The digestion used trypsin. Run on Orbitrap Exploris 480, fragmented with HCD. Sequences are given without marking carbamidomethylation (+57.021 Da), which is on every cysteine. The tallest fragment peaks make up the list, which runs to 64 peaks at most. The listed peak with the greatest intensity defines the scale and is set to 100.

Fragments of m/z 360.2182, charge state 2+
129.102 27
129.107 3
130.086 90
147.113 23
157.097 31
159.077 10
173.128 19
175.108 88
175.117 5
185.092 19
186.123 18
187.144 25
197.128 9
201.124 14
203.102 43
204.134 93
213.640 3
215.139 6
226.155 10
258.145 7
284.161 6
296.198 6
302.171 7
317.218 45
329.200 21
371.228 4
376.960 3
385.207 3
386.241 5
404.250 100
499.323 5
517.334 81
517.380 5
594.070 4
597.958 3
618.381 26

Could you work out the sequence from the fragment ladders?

From precursor m/z 360.2182 and charge 2+, the neutral mass comes to 718.422 Da.

y ions, from the C-terminus, starting at water plus a proton (19.018):
y1 147.113: +128.095 = K
y2 204.134: +57.021 = G
y3 317.218: +113.084 = L/I
y4 404.250: +87.032 = S
y5 517.334: +113.084 = L/I
y6 618.381: +101.047 = T
Delta (MH+ - last y): 101.05 = T

The peptide matched here is TTISLGK; its mass is calculated as 718.423 Da. The ladders do not distinguish L from I.

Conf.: near certain
Fragment matches: 147.113 = y(1) | 204.134 = y(2) | 317.218 = y(3) | 404.250 = y(4) | 517.334 = y(5) | 618.381 = y(6) | 203.102 = b(2) | 129.102 = y(1)-H2O | 130.086 = y(1)-NH3 | 186.123 = y(2)-H2O | 386.241 = y(4)-H2O | 499.323 = y(5)-H2O | 185.092 = b(2)-H2O | 385.207 = b(4)-H2O | 175.108 = a(2) | 173.128 = IS-CO internal | 187.144 = TI-CO internal | 197.128 = TI-H2O internal | 201.124 = IS internal | 215.139 = TI internal | 258.145 = SLG internal | 284.161 = TIS-H2O internal | 302.171 = TIS internal | 371.228 = ISLG internal